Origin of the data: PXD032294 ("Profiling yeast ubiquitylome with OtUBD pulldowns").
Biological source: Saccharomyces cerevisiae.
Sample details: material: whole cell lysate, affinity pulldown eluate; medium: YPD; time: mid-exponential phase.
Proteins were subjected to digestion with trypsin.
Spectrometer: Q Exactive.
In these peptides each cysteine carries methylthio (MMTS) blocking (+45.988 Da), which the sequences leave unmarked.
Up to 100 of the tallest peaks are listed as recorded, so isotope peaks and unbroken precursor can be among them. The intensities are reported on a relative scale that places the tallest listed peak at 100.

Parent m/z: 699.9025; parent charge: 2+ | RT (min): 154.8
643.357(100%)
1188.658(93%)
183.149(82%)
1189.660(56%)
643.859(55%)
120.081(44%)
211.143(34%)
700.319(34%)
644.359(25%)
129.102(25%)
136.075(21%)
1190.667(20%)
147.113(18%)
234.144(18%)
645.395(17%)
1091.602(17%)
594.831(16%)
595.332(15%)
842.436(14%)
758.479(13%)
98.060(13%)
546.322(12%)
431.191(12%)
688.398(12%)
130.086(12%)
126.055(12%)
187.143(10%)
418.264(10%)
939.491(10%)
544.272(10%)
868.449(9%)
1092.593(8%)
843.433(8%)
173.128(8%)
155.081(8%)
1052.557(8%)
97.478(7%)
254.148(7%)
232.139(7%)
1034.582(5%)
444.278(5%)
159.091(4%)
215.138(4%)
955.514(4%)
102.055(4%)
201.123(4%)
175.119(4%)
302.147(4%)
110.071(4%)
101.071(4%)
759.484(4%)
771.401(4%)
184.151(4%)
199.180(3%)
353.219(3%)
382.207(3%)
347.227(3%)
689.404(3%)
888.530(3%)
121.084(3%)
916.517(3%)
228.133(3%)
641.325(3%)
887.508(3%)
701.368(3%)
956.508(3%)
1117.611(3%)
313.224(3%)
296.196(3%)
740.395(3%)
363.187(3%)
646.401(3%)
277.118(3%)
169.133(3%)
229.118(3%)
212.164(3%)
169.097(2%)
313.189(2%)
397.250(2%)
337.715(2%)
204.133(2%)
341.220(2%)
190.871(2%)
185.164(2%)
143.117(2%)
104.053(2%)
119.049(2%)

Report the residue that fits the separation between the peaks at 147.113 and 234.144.
Gap: 87.031 | Match: serine (S) | Residue mass: 87.032

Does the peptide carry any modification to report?
No, none to report.

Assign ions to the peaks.
* 147.11 = y(1)+
* 234.14 = y(2)+
* 347.23 = y(3)+
* 418.26 = y(4)+
* 546.32 = y(5)+
* 645.40 = y(6)+
* 758.48 = y(7)+
* 887.51 = y(8)+
* 1034.58 = y(9)+
* 1091.60 = y(10)+
* 1188.66 = y(11)+
* 594.83 = y(11)++
* 643.36 = y(12)++
* 211.14 = b(2)+
* 641.33 = b(6)+
* 129.10 = y(1)-H2O+
* 130.09 = y(1)-NH3+
* 183.15 = a(2)+
* 155.08 = PG internal
* 173.13 = LS-CO internal
* 201.12 = LS internal
* 228.13 = VQ internal
* 277.12 = FE internal
* 302.15 = PGF internal
* 431.19 = PGFE internal
* 544.27 = PGFEI internal
* 101.07 = imm(Q)
* 102.06 = imm(E)
* 120.08 = imm(F)
* 121.08 = imm(F) isotope
* 184.15 = a(2)+ isotope
* 595.33 = y(11)++ isotope
* 643.86 = y(12)++ isotope
* 644.36 = y(12)++ 2nd isotope
* 646.40 = y(6)+ isotope
* 759.48 = y(7)+ isotope
* 1189.66 = y(11)+ isotope
* 1190.67 = y(11)+ 2nd isotope

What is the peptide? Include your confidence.
#1 LPPGFEIVQALSK [confident]